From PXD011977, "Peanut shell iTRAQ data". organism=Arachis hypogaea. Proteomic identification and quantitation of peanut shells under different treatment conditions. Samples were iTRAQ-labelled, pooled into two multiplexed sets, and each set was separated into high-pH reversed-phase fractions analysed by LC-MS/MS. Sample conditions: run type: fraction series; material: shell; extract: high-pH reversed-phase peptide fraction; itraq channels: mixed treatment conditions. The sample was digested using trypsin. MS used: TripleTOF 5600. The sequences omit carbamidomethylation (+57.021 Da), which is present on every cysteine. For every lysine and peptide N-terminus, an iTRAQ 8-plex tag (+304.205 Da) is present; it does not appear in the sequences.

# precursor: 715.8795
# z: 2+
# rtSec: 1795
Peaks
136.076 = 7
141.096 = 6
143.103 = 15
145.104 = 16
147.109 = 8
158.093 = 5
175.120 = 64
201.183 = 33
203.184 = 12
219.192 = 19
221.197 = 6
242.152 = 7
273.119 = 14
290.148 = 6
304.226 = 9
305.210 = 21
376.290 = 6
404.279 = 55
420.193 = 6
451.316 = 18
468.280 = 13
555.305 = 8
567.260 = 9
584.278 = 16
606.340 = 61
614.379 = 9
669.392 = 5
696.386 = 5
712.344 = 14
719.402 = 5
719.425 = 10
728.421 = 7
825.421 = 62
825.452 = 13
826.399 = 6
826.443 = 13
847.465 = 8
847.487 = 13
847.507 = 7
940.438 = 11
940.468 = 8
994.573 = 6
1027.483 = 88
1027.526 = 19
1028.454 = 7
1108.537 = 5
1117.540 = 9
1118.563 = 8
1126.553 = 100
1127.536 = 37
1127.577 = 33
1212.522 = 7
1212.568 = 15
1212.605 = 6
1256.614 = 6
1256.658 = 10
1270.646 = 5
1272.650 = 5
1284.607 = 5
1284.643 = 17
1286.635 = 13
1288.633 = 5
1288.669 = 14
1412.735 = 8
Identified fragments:
ion	m/z
y1 +R	175.120
y2 +D	290.148
y4 +FF	584.278
y5 +Q	712.344
y6 +I	825.421
y7 +D	940.438
y8 +S	1027.483
b1 +V	404.279
b3 +SD	606.340
b4 +I	719.425
b5 +Q	847.487
b8 +FFD	1256.658
y1-17	158.093
y2-17	273.119
y3-17	420.193
y4-17	567.260
a1	376.290
int IQ	242.152
Likeliest peptide: VSDIQFFDR (secure, 99%)
Modified residues: only the fixed ones; Monoisotopic mass: 1429.7508 Da; Precursor error: -4.5 ppm; Intensity explained: 43%; Precursor neutral mass: 1429.744 Da; Order not fixed by the main ion series: none